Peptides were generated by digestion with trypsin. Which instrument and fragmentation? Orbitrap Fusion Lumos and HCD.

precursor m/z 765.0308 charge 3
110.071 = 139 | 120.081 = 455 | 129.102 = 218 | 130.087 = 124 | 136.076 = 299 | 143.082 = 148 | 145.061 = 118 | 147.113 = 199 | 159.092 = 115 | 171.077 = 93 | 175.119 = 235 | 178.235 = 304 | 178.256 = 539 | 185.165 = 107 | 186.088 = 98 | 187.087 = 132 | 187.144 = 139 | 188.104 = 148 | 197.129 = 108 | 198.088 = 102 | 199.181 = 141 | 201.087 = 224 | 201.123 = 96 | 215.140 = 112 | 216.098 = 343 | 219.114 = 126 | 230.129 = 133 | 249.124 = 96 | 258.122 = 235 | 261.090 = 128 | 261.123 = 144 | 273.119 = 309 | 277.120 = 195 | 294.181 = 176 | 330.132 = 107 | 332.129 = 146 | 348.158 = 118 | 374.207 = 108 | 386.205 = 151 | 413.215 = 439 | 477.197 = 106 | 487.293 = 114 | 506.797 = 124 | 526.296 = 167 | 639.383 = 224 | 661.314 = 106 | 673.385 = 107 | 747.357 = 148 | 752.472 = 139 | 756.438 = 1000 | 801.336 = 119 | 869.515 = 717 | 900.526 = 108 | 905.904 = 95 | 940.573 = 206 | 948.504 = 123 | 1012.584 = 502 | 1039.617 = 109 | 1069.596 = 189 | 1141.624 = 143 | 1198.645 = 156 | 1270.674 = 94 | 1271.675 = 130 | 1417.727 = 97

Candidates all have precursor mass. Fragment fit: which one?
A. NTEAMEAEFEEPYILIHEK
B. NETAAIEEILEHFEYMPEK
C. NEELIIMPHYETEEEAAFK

Chosen: A (NTEAMEAEFEEPYILIHEK).

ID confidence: confident, 99%
Interpreted peaks: 147.113 = y1; 413.215 = y3; 526.296 = y4; 639.383 = y5; 752.472 = y6; 1012.584 = y8; 506.797 = y8²⁺; 1141.624 = y9; 1270.674 = y10; 1417.727 = y11; 216.098 = b2; 129.102 = y1-H2O; 130.087 = y1-NH3; 198.088 = b2-H2O; 188.104 = a2; 330.132 = internal EAE; 332.129 = internal EAM; 348.158 = internal AEF; 374.207 = internal PYI; 477.197 = internal EAEF; 487.293 = internal PYIL; 110.071 = immonium H; 120.081 = immonium F; 136.076 = immonium Y; 1271.675 = y10 13C